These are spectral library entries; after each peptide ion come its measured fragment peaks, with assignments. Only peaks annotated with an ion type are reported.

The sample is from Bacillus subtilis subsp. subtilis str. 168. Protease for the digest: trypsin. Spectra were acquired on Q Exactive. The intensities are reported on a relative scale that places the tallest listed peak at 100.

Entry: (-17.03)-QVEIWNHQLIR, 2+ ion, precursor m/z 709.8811
102.055	35	E immonium
110.072	49	H immonium
159.092	55	W immonium
175.119	72	y1
183.112	29	a2
211.108	31	b2
215.139	12	internal EI-CO
227.175	4	internal LI
243.135	4	internal EI
288.203	17	y2
312.155	5	a3
340.150	44	b3
401.288	19	y3
425.241	20	a4
453.234	21	b4
483.767	8	y7++
529.345	27	y4
540.306	7	y8++
639.312	15	b5
666.404	45	y5
701.365	8	precursor-NH3++
780.448	93	y6
949.495	11	y7-NH3
966.525	100	y7
P(correct): 0.99

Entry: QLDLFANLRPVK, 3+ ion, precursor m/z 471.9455
101.071	8	a1
120.081	100	F immonium
129.102	19	y1-H2O
130.087	19	y1-NH3
147.113	26	y1
169.134	4	internal PV-CO
191.119	6	internal FA-CO
197.129	44	internal PV
201.124	33	internal LD-CO
214.155	13	a2
219.112	5	internal FA
225.123	15	b2-NH3
228.133	3	internal NL
229.119	10	internal LD
233.164	8	internal LF-CO
261.160	2	internal LF
339.164	9	b3-H2O
343.234	7	y3
452.249	11	b4-H2O
599.321	8	b5-H2O
612.418	4	y5
726.460	20	y6
797.498	40	y7
944.571	8	y8
P(correct): 0.99

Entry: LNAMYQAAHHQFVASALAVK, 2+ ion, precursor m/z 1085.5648
129.102	11	y1-H2O
147.113	5	y1
228.135	5	b2
246.181	9	y2
299.173	14	b3
317.220	10	y3
430.304	10	y4
756.364	5	b13++
792.383	11	b7
826.897	7	b15-NH3++
835.404	11	b15++
861.908	16	b16-H2O++
870.928	7	b16++
871.437	10	b16++ 13C
962.986	4	b18++
1076.548	7	precursor-H2O++
1170.671	9	y11
1307.723	6	y12
1853.913	20	b17
2170.129	100	precursor
P(correct): 0.99